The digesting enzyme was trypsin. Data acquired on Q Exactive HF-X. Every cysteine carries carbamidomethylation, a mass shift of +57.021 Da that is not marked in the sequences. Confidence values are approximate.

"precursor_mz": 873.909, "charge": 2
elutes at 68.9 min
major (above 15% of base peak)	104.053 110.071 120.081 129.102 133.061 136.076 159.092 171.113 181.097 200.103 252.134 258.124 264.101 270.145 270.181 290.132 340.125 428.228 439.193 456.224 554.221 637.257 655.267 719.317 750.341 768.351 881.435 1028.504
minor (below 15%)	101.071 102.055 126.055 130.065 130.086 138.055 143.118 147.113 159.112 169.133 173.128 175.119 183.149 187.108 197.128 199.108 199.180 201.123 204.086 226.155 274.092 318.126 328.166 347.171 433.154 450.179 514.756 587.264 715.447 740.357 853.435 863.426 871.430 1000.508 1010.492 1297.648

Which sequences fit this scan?
DSHVDTILFPTAWMN
Estimated probability: 99%

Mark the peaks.
y1 133.061
y2 264.101
y3 450.179
y6 719.317
b3 340.125
b4 439.193
b5 554.221
b6 655.267
b7 768.351
b8 881.435
b9 1028.504
b9²⁺ 514.756
b12 1297.648
y3-NH3 433.154
b6-H2O 637.257
b7-H2O 750.341
b8-H2O 863.426
b9-H2O 1010.492
a7 740.357
a8 853.435
a9 1000.508
internal-PT-CO 171.113
internal-PT-H2O 181.097
internal-PT 199.108
internal-PTA-H2O 252.134
internal-AW 258.124
internal-PTA 270.145
internal-WM-CO 290.132
internal-WM 318.126
internal-PTAW 456.224
internal-PTAWM 587.264
imm. M 104.053
imm. H 110.071
imm. F 120.081
imm. W 159.092

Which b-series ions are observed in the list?
b3, b4, b5, b6, b7, b8, b9 and b12.

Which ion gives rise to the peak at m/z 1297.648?
The ion b12 accounts for m/z 1297.648: the first 12 residues (DSHVDTILFPTA), charge 1+.